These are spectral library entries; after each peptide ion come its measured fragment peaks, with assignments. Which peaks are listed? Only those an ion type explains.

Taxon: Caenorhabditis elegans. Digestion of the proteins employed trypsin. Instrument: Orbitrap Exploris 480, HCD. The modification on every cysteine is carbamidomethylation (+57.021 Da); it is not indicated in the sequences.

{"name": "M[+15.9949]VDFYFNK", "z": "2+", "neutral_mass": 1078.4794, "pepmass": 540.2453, "m_z": [120.080,129.101,130.086,136.075,147.112,183.112,219.115,244.128,247.112,261.155,362.135,408.220,426.163,508.247,571.283,718.354,833.378,932.447], "intensity": [57,64,18,34,25,10,100,15,9,35,15,15,14,25,15,17,44,11], "ann": ["immonium F","y1-H2O","y1-NH3","immonium Y","y1","b2-CH4SO","a2","y2-NH3","b2","y2","b3","y3","internal DFY","parent-CH4SO²⁺","y4","y5","y6","y7"]}
Conf.: 0.99

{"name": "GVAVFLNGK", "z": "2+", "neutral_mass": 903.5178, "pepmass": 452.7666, "m_z": [120.080,129.101,130.086,143.117,147.112,157.096,171.112,204.133,219.148,228.133,233.165,247.143,261.158,301.149,318.177,375.198,414.233,431.259,443.761,561.299,578.326,677.395,731.411,748.432], "intensity": [15,100,3,21,7,41,9,6,2,27,4,3,3,7,27,5,3,15,3,4,46,17,4,37], "ann": ["immonium F","a2","y1-NH3","internal VA-CO","y1","b2","internal VA","y2","internal VF-CO","b3","internal FL-CO","internal VF","internal FL","y3-NH3","y3","internal FLN","y4-NH3","y4","parent-H2O²⁺","y5-NH3","y5","y6","y7-NH3","y7"]}
Conf.: 0.99

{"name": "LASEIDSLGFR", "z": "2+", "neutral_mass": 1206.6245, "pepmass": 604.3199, "m_z": [120.080,157.133,175.119,185.128,189.086,217.082,254.148,379.209,383.190,579.323,595.803,694.347,807.433,936.482,1023.505,1094.542], "intensity": [16,44,24,55,13,24,12,16,13,35,9,77,55,16,100,37], "ann": ["immonium F","a2","y1","b2","internal SE-CO","internal SE","b3-H2O","y3","b4-H2O","y5","parent-NH3²⁺","y6","y7","y8","y9","y10"]}
Conf.: 0.99

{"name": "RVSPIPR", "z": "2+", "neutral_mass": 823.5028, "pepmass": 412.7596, "m_z": [157.108,158.091,175.118,187.107,239.148,255.144,272.170,404.244,482.308,525.349,536.314,553.345,569.335,650.395,668.407], "intensity": [12,11,54,15,9,56,19,100,13,32,8,52,25,9,40], "ann": ["y1-H2O","y1-NH3","y1","internal VS","b2-NH3","y2-NH3","y2","parent-NH3²⁺","y4","a5","b5-NH3","b5","y5","b6","y6"]}
Conf.: 0.98